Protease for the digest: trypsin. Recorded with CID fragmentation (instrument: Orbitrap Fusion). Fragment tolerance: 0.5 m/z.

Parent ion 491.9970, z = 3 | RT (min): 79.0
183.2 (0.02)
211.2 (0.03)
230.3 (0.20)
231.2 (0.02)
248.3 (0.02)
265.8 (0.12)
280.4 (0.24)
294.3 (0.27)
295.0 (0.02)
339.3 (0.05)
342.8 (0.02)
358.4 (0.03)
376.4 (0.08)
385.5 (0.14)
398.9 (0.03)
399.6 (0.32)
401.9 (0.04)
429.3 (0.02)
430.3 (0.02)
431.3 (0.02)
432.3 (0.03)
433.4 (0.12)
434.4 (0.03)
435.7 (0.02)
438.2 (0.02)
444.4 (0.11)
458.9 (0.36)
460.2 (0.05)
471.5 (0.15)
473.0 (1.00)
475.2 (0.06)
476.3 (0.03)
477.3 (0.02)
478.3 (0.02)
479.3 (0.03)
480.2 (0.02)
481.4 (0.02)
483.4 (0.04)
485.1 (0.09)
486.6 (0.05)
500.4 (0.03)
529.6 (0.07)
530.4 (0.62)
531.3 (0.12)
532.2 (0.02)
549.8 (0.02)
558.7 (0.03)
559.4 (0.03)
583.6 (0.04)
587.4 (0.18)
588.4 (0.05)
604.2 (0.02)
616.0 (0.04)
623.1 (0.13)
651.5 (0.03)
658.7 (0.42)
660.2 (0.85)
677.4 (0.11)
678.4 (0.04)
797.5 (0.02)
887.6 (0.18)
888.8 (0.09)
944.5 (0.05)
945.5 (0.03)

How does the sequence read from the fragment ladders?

Taking the precursor at m/z 491.9970 with its charge of 3+, we get a neutral mass of 1472.969 Da.

For the y series, read from the C-terminus and start from water plus a proton (19.018):
y1 376.4: +357.4 = K(+229.16)
y2 433.4: +57.0 = G
y3 530.4: +97.0 = P
y4 677.4: +147.0 = F
y6 887.6: +210.2 = possibly L/I + P (order not shown)
The gap from the last y ion to the whole peptide (MH+) is 586.4, which corresponds to K(+229.16) with the terminal +229.16

b series, N-terminal end first, starting from the mass of a proton (1.007):
b1 587.4: +586.4 = K(+229.16) with the terminal +229.16
b3 797.5: +210.1 = possibly L/I + P (order not shown)

These steps get as far as (+229.16)-K(+229.16)<210.1>FPGK(+229.16), leaving the gaps open.

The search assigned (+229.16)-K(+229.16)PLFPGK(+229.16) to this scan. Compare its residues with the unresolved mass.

PL accounts for the 210.1 gap (calc. 210.137).
The peptide's calculated mass is 1472.969 Da.

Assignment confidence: 0.99
Fragment ions: 265.8 (y3^2+), 294.3 (b1^2+), 339.3 (y4^2+), 342.8 (b2^2+), 376.4 (y1), 399.6 (b3^2+), 433.4 (y2), 434.4 (y2 M+1), 444.4 (y6^2+), 473.0 (b4^2+), 530.4 (y3), 531.3 (y3 M+1), 549.8 (b6^2+), 559.4 (a1), 587.4 (b1), 588.4 (b1 M+1), 677.4 (y4), 678.4 (y4 M+1), 797.5 (b3), 887.6 (y6), 888.8 (y6 M+1)